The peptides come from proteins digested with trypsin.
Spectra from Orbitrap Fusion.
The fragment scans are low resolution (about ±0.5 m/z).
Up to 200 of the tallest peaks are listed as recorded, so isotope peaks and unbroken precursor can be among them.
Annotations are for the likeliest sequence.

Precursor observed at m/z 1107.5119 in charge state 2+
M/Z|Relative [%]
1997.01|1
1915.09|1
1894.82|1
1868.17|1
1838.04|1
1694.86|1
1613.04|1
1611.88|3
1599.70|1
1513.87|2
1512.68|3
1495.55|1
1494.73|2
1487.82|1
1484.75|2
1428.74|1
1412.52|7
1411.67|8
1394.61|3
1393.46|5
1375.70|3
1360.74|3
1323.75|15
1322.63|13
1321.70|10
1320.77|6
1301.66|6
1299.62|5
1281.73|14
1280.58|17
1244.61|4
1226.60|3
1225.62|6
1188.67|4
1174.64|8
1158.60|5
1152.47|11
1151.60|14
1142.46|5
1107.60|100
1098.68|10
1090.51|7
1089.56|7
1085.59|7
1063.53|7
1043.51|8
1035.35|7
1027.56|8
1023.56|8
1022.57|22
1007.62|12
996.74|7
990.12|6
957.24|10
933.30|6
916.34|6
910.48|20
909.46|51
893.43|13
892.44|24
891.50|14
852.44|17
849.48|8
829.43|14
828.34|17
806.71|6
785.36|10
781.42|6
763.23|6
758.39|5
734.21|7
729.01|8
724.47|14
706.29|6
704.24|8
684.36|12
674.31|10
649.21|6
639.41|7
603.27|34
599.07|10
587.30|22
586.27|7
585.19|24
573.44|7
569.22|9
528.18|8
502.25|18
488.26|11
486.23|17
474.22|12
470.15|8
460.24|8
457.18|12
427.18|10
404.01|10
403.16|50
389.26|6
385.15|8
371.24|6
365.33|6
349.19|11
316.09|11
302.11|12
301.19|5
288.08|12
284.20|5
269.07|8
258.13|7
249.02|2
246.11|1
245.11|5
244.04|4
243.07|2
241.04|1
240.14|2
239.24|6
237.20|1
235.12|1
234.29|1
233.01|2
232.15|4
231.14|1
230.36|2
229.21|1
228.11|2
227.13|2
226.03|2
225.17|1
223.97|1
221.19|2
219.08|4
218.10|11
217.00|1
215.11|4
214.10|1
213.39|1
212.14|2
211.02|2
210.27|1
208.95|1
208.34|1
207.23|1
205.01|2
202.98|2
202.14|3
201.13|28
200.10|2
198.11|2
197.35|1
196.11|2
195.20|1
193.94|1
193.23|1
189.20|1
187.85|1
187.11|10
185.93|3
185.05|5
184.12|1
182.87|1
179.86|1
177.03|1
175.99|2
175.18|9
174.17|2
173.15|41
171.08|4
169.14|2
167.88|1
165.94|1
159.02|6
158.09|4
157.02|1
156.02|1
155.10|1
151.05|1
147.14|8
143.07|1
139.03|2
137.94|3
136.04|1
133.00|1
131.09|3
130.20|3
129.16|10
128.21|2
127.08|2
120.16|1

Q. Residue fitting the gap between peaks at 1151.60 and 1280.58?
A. The observed gap, 128.98, agrees with the residue mass of glutamate (E), 129.04.

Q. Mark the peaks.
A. 147.14 -> y1 +K, 218.10 -> y2 +A, 349.19 -> y3 +M, 486.23 -> y4 +H, 587.30 -> y5 +T, 724.47 -> y6 +H, 852.44 -> y8 +GA, 909.46 -> y9 +G, 1022.57 -> y10 +L, 1151.60 -> y11 +E, 1280.58 -> y12 +E, 1411.67 -> y13 +M, 1512.68 -> y14 +T, 1611.88 -> y15 +V, 957.24 -> y18(2+) +GED, 1007.62 -> y19(2+) +T, 201.13 -> b2 +TV, 302.11 -> b3 +T, 488.26 -> b5 +GE, 603.27 -> b6 +D, 1063.53 -> b10, 129.16 -> y1-H2O, 200.10 -> y2-H2O, 892.44 -> y9-NH3, 1494.73 -> y14-H2O, 1894.82 -> y18-H2O, 284.20 -> b3-H2O, 470.15 -> b5-H2O, 585.19 -> b6-H2O, 684.36 -> b7-H2O, 785.36 -> b8-H2O, 916.34 -> b9-H2O, 173.15 -> a2, 460.24 -> a5, 674.31 -> a7, 1098.68 -> parent-H2O(2+), 893.43 -> y9-NH3 iso1, 910.48 -> y9 iso1, 1023.56 -> y10 iso1, 1152.47 -> y11 iso1, 1281.73 -> y12 iso1, 1412.52 -> y13 iso1, 1495.55 -> y14-H2O iso1, 1513.87 -> y14 iso1, 1613.04 -> y15 iso1

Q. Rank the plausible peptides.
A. TVTGEDVTMEELGGAHTHMAK
ID confidence: firm, 99%

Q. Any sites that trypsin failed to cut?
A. None present.

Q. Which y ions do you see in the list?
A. y1, y2, y3, y4, y5, y6, y8, y9, y10, y11, y12, y13, y14, y15, y18 and y19.